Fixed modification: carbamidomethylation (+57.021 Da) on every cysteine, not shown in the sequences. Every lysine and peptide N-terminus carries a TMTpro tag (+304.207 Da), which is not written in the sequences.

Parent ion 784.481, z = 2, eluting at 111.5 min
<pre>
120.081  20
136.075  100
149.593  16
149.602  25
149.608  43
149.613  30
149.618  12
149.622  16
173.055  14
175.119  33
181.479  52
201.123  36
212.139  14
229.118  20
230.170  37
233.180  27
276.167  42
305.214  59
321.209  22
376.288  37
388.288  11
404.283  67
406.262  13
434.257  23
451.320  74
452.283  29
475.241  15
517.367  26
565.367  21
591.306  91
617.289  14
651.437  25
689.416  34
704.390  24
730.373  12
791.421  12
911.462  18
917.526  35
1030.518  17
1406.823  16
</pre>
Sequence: VIGDLDTVK - firm, 98%
Monoisotopic mass: 1566.9478 Da; Backbone bonds with an ion: 5 of 8; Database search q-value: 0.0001; Neutral mass: 1566.947 Da; Order taken from the database: G3-D4, L5-D6, T7-V8
Explained peaks:
- 451.320: y1
- 404.283: b1
- 305.214: tag ion
- 376.288: a1
- 917.526: b6
- 689.416: b4
- 517.367: b2
- 651.437: y3

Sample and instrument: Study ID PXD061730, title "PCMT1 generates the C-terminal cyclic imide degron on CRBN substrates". The study covers Homo sapiens and Mus musculus. Enzyme: trypsin. For these measurements the instrument was Orbitrap Eclipse and fragmentation was done by HCD.